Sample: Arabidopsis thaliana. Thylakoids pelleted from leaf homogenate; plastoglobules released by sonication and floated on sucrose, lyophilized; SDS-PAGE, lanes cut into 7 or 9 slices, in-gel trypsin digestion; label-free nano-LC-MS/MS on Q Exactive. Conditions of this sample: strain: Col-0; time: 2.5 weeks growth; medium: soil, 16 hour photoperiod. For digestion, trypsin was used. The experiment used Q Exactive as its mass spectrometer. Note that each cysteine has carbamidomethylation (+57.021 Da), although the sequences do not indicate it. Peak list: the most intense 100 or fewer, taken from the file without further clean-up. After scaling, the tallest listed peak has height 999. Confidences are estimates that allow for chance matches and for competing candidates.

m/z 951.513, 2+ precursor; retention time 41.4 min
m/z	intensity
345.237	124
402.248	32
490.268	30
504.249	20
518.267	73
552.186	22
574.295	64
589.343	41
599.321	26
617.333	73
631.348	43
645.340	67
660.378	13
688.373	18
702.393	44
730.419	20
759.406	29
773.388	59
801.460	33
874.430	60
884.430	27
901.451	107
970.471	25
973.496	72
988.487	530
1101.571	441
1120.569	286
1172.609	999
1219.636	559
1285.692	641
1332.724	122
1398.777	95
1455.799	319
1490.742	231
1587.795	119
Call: VAEFGLIALSQQAGGDGLR
ID confidence: firm
Modifications: none | Calculated monoisotopic mass: 1901.0007 Da | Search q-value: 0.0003 | Precursor neutral mass: 1901.011 Da | Stretches of unproven order: V1-F4, G14-R19
Marked peaks:
ion	m/z
y12	1172.609
y13	1285.692
y10	988.487
y11	1101.571
y15	1455.799
y9	901.451
y14	1398.777
b6	617.333
y7	645.340
y6	574.295
y8	773.388
b8	801.460
y9-NH3	884.430
b6-H2O	599.321
y10-H2O	970.471
b7	730.419
b5	504.249